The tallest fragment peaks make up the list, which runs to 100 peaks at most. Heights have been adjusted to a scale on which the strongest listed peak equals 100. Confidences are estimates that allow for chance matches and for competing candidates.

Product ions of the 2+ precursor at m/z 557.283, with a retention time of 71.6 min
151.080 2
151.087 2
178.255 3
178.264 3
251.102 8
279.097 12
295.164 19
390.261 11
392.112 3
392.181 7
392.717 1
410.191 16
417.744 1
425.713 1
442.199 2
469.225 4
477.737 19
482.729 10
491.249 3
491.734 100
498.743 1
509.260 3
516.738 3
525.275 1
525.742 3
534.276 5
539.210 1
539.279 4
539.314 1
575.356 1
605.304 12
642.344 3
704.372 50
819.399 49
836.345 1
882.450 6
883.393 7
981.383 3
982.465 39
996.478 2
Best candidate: RYGDLVDYL (99%)
Modified residues: none
Chemical formula: C51H76N12O16
Bonds covered: 4 of 8
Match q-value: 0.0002
Protein: Platelet-derived growth factor receptor beta (PDGFRB, P09619)
Protein positions: 685-693
Species: Homo sapiens
Measured neutral mass: 1112.551 Da
Order not shown by the fragments: R1-L5
Peak labels:
251.10,internal-DY-CO
279.10,internal-DY
295.16,y2
392.18,y3-H2O
410.19,y3
482.73,b8-H2O++
491.25,y4-H2O
491.73,b8++
509.26,y4
605.30,b5
704.37,b6
819.40,b7
982.47,b8

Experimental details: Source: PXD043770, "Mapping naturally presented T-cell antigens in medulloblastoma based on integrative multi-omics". The material is from Homo sapiens. Conditions of this sample: material: brain tumor tissue; clinical group: medulloblastoma; extract: HLA class I immunoprecipitation (W6/32). There was no protease digestion in this experiment. Instrument: Orbitrap Fusion Lumos, CID.